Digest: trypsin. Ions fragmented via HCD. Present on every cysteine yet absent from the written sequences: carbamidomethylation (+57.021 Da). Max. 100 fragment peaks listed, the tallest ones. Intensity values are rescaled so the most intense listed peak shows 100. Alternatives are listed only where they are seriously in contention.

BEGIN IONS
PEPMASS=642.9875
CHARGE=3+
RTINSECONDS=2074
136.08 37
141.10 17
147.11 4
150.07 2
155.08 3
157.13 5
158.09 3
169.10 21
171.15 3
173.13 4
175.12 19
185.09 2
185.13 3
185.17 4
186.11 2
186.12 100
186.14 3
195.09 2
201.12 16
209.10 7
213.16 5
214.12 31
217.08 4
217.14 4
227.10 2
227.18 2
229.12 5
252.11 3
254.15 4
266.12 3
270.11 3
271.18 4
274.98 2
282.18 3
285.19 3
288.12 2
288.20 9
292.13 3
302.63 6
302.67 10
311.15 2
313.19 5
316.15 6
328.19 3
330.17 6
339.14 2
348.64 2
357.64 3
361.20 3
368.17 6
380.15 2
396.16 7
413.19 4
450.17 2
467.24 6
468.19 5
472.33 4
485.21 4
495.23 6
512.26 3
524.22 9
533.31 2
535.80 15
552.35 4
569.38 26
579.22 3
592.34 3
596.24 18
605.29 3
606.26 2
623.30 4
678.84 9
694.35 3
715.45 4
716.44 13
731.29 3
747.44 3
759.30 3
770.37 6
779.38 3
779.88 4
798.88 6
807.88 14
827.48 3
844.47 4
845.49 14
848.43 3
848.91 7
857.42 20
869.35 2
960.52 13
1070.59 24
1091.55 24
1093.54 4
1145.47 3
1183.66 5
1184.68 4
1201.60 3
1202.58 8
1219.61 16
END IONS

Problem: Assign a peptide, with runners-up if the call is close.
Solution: NVVGSGGHQMDEFPALLR (0.99)

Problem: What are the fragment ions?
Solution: y1 +R (175.12); y2 +L (288.20); y4 +AL (472.33); y5 +P (569.38); y5++ (285.19); y6 +F (716.44); y7 +E (845.49); y8 +D (960.52); y9 +M (1091.55); y10 +Q (1219.61); y11++ +H (678.84); y14++ +SGG (779.38); y15++ +G (807.88); y16++ +V (857.42); b2 +NV (214.12); b3 +V (313.19); b12++ (606.26); y1-NH3 (158.09); y2-NH3 (271.18); y5-NH3 (552.35); y7-H2O (827.48); y10-H2O (1201.60); y10-NH3 (1202.58); y14-H2O++ (770.37); y15-H2O++ (798.88); y16-H2O++ (848.43); y16-NH3++ (848.91); a2 (186.12); internal PA-CO (141.10); internal AL-CO (157.13); internal PA (169.10); internal AL (185.13); internal GH (195.09); internal LL (227.18); internal GGH (252.11); internal HQ (266.12); internal PAL (282.18); internal SGGH (339.14); y14++ isotope (779.88)
Likely also present: HASGDQYQATDLVIPEEGKLELR (4+, m/z 643.08): b2 (209.10); b5 (468.19); b6 (596.24); y9 (1070.59); y10 (1183.66)